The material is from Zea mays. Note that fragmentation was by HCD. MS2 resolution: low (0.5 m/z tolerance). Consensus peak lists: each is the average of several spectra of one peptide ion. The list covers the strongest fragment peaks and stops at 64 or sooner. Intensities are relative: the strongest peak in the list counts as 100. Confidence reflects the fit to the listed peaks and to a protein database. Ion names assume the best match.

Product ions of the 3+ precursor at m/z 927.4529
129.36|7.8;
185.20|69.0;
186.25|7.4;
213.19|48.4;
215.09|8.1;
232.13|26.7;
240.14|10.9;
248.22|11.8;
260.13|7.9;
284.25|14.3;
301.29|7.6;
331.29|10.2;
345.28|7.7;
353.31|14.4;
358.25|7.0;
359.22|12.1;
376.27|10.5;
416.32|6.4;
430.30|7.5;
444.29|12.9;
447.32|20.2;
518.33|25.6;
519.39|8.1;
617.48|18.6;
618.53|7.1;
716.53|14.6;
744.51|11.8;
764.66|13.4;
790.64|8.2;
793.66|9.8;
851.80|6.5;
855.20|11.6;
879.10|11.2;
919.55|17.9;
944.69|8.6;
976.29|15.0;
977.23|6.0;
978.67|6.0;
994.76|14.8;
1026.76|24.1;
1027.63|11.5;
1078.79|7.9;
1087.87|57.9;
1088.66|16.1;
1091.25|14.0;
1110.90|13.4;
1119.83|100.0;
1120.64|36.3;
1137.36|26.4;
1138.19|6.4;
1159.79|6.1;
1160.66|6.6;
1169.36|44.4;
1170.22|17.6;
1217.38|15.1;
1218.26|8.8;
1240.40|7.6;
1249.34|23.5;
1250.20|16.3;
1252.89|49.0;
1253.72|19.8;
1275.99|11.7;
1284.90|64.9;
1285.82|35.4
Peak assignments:
* 248.22 = y2+
* 376.27 = y3+
* 447.32 = y4+
* 518.33 = y5+
* 617.48 = y6+
* 716.53 = y7+
* 978.67 = y9+
* 790.64 = y15++
* 855.20 = y16++
* 919.55 = y17++
* 976.29 = y18++
* 1026.76 = y19++
* 1091.25 = y20++
* 1119.83 = y21++
* 1169.36 = y22++
* 1249.34 = y23++
* 1284.90 = y24++
* 213.19 = b2+
* 284.25 = b3+
* 444.29 = b4+
* 358.25 = y3-H2O+
* 430.30 = y4-NH3+
* 185.20 = a2+
* 519.39 = y5+ isotope
* 618.53 = y6+ isotope
Likeliest peptide: VIAC[+57.0215]VGETLEQ[+0.9840]REAGSTM[+15.9949]DVVAAQTK
Probability correct: 99%
Mods: carbamidomethylation on C4, deamidation on Q11 and oxidation on M18; Formula: C114H194N32O44S2; Calculated mass: 2779.3368 Da; Matched intensity: 51%; Bonds covered: 17 of 25; Stretches of unproven order: V1-I2, R12-T17, M18-D19, T25-K26